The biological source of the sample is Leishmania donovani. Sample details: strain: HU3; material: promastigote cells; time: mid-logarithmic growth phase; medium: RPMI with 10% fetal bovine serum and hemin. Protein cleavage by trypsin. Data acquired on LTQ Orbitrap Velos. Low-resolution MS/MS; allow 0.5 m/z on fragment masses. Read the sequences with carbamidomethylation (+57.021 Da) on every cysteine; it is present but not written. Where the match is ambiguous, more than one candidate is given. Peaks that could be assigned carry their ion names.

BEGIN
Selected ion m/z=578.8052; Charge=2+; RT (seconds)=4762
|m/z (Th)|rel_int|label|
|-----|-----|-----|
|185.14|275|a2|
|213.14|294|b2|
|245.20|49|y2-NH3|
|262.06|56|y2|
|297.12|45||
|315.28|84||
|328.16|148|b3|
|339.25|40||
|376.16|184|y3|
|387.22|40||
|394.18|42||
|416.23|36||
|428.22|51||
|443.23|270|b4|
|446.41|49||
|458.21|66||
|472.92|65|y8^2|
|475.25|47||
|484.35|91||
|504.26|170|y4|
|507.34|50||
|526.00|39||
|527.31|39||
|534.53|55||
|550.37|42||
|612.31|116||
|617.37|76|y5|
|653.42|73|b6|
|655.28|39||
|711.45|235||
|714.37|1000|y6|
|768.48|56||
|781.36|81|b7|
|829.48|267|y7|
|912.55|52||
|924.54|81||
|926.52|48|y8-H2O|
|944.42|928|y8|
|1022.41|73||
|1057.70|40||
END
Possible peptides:
#1 VLDDPLQNSR | near certain
Monoisotopic mass: 1155.5884 Da; Bonds covered: 7 of 9